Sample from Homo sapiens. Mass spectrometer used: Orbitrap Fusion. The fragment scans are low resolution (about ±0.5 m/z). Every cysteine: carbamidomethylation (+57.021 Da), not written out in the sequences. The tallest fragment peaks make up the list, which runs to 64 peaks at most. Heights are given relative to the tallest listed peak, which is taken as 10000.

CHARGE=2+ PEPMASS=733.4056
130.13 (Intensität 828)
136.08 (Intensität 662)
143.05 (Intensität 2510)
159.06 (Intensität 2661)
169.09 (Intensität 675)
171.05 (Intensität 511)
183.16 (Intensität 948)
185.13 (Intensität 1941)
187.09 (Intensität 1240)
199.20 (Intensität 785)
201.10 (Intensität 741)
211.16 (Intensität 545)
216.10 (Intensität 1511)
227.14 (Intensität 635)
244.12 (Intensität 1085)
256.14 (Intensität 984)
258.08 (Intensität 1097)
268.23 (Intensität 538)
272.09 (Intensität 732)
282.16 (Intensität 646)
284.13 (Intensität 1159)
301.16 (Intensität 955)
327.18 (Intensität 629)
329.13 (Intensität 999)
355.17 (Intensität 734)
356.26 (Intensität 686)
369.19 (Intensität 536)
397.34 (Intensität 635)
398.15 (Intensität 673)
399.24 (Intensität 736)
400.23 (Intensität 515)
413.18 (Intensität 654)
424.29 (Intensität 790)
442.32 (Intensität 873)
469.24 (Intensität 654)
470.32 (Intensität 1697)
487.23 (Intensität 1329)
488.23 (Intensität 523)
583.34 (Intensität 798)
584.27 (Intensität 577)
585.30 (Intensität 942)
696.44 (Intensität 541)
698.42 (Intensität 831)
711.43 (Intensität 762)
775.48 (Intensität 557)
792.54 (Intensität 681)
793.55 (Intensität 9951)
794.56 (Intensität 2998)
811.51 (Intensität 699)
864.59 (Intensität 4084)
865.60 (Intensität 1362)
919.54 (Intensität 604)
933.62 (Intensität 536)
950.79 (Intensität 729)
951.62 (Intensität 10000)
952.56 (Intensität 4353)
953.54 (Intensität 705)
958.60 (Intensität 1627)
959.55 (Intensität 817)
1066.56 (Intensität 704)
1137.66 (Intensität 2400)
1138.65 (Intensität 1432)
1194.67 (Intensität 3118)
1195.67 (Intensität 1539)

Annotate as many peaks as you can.
b2 = 143.05; immonium W = 159.06; y1 = 185.13; a3 = 244.12; y2 = 256.14; b3 = 272.09; a4 = 301.16; b4 = 329.13; y3 = 369.19; y7++ = 397.34; y4 = 470.32; a5 = 487.23; y5 = 583.34; y6 = 696.44; y7-H2O = 775.48; y7 = 793.55; y7 isotope = 794.56; y8 = 864.59; y8 isotope = 865.60; y9-H2O = 933.62; y9 = 951.62; y9 isotope = 952.56; y10 = 1137.66; y10 isotope = 1138.65; y11 = 1194.67; y11 isotope = 1195.67

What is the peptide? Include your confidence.
AAEGWSAPILTLAR[Label:13C(6)15N(4)] - 99%

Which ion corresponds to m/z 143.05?
m/z 143.05 is b2: the first 2 residues (AA), charge 1+.

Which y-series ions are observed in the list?
y1, y2, y3, y4, y5, y6, y7, y8, y9, y10 and y11.